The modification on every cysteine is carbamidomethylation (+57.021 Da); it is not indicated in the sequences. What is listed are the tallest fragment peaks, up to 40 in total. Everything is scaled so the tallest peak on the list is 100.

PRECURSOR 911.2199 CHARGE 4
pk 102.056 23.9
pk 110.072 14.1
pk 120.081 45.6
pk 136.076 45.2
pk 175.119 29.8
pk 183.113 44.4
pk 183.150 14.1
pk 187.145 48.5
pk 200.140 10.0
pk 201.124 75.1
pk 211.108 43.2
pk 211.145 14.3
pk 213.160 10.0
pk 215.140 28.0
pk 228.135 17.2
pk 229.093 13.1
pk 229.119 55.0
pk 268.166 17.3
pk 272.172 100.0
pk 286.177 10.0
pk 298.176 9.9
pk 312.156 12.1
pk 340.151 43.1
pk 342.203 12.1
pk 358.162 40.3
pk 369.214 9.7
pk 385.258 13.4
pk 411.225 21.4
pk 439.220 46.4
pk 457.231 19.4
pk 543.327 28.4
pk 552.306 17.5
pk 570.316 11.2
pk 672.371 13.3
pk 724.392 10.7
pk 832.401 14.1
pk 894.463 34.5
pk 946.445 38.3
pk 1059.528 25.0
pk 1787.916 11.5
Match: EVEVLATITLNNLNDNTPLFEK(gg)INCEGTIPR
Confidence in the match: 90%
Monoisotopic mass: 3640.8407 Da
Error: +2.7 ppm
Cleavages seen: 13 of 30
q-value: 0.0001
Taxon: Homo sapiens
Neutral mass: 3640.850 Da
Order not fixed by the main ion series: E1-V2, A6-T17, P18-K22, G27-T28
Annotation:
  175.119 y1
  272.172 y2
  385.258 y3
  543.327 y5
  672.371 y6
  832.401 y7
  946.445 y8
  1059.528 y9
  1787.916 y14
  894.463 y14²⁺
  229.119 b2
  358.162 b3
  457.231 b4
  570.316 b5
  211.108 b2-H2O
  340.151 b3-H2O
  439.220 b4-H2O
  552.306 b5-H2O
  724.392 b7-H2O
  102.056 a1
  201.124 a2
  183.150 PL-CO internal
  187.145 TI-CO internal
  200.140 LN-CO internal
  211.145 PL internal
  213.160 VL internal
  215.140 TI internal
  228.135 LN internal
  229.093 NN internal
  268.166 LAT-H2O internal
  286.177 LAT internal
  342.203 EVL internal
  369.214 GTIP internal
  120.081 Imm-F

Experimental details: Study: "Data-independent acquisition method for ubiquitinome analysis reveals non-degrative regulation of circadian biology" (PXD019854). In terms of species, the sample is from Homo sapiens. Recorded for this sample: strain: U2OS; material: cells; treatment: MG132 (proteasome inhibitor); dose: 10 µM; time: 4 h; medium: DMEM with 10% fetal bovine serum; extract: diGly (K-ε-GG) antibody enrichment; fraction: pool P2. Enzymatic digestion was performed using trypsin. Run on Q Exactive, fragmented with HCD.